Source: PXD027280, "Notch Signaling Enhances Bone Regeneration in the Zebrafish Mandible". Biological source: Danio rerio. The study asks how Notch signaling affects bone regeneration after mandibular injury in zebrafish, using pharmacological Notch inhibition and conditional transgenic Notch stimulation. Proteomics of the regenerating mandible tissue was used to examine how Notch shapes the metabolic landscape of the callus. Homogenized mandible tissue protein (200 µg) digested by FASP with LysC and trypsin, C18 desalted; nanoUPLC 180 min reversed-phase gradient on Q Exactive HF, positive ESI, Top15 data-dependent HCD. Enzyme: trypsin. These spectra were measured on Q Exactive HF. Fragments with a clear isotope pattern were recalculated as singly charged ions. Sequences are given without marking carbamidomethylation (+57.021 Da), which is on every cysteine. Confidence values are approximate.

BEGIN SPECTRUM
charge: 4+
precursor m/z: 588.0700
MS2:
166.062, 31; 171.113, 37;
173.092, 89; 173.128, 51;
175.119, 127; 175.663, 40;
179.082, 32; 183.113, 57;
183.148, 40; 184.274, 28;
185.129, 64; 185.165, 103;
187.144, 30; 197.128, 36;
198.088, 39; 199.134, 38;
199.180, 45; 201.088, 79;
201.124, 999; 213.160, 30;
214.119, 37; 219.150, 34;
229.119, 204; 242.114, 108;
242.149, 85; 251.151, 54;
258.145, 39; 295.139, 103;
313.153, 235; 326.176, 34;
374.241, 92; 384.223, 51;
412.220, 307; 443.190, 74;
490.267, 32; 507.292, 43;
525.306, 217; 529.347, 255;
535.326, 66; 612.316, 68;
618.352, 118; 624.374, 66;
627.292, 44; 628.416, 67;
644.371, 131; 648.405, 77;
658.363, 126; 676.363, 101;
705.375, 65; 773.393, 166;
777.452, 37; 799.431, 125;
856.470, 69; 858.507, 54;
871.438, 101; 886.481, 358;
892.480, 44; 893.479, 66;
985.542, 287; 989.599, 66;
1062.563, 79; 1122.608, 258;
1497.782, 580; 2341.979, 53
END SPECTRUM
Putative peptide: DIPGSAVLVFDIHVIDFHNIK
Assignment confidence: confident
Other contenders: none
Mods: none; Chemical formula: C110H169N27O30; Monoisotopic mass: 2348.2529 Da; Precursor error: -0.8 ppm; Matched intensity: 60%; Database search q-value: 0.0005; From protein: peptidylprolyl isomerase (fkbp10b, B3DKC0); Stretches of unproven order: D1-I2, G4-V9, F10-D11, F17-H18, N19-K21
What each peak is:
- int. AV, 171.113
- int. VL-CO, 185.165
- a2, 201.124
- int. VL, 213.160
- b2, 229.119
- int. PGS, 242.114
- int. IH, 251.151
- int. SAV, 258.145
- int. PGSA, 313.153
- b3, 326.176
- y3, 374.241
- int. PGSAV, 412.220
- int. PGSAVL, 525.306
- y10(2+), 618.352
- y5, 658.363
- y6, 773.393
- y7, 886.481
- y8, 985.542
- y9, 1122.608
- y12, 1497.782